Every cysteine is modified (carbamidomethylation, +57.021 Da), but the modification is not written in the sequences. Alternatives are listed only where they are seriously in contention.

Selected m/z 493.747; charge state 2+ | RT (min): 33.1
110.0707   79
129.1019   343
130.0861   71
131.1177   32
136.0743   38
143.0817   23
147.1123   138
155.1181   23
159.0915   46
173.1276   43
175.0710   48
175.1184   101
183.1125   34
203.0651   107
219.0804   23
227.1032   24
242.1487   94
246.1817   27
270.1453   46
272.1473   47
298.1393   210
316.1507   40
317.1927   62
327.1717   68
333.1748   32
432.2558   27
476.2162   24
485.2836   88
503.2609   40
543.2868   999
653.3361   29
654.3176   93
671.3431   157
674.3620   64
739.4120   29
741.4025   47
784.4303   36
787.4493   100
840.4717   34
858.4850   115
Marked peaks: y1 (175.1184), y3 (317.1927), y5 (543.2868), y5 2+ (272.1473), y6 (671.3431), y7 (784.4303), b2 (203.0651), b3 (316.1507), y6-H2O (653.3361), y6-NH3 (654.3176), y6-H2O 2+ (327.1717), b3-H2O (298.1393), a2 (175.0710), AA internal (143.0817), PE internal (227.1032), LQ internal (242.1487)
Candidate sequences: {"DSLQPEAAR": 0.99}
PTMs: none
Molecular formula: C40H67N13O16
Cleavages seen: 5 of 8
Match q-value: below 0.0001
Further peaks fit a co-eluting peptide: KAINQWVK [z=2] - y1 (147.1123), y2 (246.1817), y3 (432.2558), y5 (674.3620), b6 (741.4025), y6 (787.4493), b7 (840.4717), y7 (858.4850)

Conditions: Sample origin: Cricetulus griseus. Experimental condition: strain: CHO-K1 (monoclonal antibody producing); material: cells; medium: SFM-II; treatment: 37 °C (no shift). Digestion protease: trypsin. Spectra from Orbitrap Eclipse, fragmentation method HCD.